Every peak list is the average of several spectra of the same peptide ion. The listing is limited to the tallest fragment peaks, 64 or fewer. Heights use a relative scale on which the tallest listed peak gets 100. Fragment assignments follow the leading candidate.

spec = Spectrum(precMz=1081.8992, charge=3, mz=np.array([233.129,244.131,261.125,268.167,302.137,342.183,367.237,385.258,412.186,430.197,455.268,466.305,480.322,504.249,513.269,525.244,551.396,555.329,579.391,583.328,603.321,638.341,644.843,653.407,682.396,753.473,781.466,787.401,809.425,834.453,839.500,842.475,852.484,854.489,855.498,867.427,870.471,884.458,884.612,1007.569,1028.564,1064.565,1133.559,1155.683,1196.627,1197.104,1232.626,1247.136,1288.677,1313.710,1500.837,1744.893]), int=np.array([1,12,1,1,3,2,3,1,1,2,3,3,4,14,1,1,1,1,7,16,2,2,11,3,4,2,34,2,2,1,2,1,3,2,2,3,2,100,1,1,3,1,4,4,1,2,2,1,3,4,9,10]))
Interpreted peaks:
1155.683  y10+
1196.627  y22++
1247.136  y23++
525.244  b5+
638.341  b6+
852.484  b8+
870.471  y7-H2O+
1500.837  y13-NH3+
834.453  b8-H2O+
Interpretation: NSHSVIITPGYGMAVAQAQYPVAEITEKLR, possible

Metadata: The sample originates from Escherichia coli. Fragmentation technique: HCD.